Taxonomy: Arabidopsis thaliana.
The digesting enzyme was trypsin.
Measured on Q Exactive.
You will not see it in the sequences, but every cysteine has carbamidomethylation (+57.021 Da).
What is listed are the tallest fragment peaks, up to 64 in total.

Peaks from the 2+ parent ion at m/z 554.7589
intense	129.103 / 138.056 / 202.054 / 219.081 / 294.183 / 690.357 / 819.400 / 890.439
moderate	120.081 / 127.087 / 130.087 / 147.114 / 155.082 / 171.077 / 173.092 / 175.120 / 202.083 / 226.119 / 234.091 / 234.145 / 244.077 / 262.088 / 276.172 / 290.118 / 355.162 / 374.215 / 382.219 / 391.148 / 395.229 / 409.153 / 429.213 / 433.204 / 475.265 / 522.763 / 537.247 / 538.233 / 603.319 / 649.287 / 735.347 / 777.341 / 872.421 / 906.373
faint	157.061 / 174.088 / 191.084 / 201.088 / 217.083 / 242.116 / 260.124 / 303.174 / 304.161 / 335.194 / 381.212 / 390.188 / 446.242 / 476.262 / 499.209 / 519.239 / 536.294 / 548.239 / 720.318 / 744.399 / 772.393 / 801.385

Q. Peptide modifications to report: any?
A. Yes: oxidation on M2.

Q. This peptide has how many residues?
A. 10 residues long.

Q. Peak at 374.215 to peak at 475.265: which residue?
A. The residue mass of threonine (T) is 101.048, which matches the gap of 101.050.

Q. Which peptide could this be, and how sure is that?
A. AM(ox)AESQTAQR
Reliability: near certain

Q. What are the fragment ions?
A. 890.439: y8 | 690.357: y6 | 219.081: b2 | 819.400: y7 | 155.082: b2-64 | 175.120: y1 | 475.265: y4 | 522.763: prec-64^2 | 290.118: b3 | 603.319: y5 | 429.213: int QTAQ | 374.215: y3 | 226.119: b3-64 | 355.162: b4-64 | 872.421: y8-18 | 801.385: y7-18 | 191.084: a2 | 519.239: y9^2